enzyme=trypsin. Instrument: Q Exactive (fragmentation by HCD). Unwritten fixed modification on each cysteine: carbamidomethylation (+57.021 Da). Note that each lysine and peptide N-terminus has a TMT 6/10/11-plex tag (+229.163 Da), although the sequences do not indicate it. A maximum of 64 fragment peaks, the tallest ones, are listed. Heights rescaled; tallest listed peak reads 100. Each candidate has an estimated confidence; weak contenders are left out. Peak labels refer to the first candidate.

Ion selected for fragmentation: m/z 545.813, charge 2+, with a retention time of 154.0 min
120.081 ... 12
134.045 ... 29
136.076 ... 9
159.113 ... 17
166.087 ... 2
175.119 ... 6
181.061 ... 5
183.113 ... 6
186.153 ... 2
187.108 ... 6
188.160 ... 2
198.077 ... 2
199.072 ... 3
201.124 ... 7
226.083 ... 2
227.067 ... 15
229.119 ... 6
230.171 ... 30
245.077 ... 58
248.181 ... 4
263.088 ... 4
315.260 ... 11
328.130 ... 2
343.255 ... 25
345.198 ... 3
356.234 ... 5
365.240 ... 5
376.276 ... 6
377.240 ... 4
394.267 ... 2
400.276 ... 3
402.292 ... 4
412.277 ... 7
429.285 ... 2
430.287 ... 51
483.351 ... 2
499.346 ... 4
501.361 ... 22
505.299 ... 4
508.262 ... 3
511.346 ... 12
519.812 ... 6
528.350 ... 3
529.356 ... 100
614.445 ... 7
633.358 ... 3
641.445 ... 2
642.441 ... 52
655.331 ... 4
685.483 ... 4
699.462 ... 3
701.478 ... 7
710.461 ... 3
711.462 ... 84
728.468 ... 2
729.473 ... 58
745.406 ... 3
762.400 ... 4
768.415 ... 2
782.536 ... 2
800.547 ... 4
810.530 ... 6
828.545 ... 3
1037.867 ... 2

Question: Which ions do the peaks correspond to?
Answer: 134.05 is y1, 263.09 is y2, 343.26 is b1, 430.29 is b2, 529.36 is b3, 642.44 is b4, 729.47 is b5, 828.55 is b6, 245.08 is y2-H2O, 412.28 is b2-H2O, 511.35 is b3-H2O, 711.46 is b5-H2O, 810.53 is b6-H2O, 315.26 is a1, 402.29 is a2, 501.36 is a3, 614.45 is a4, 701.48 is a5, 800.55 is a6, 159.11 is internal SV-CO, 183.11 is internal IS-H2O, 187.11 is internal SV, 201.12 is internal IS, 229.12 is internal VE, 230.17 is cleaved tag

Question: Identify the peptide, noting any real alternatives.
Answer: LSVISVED
P(correct): 0.99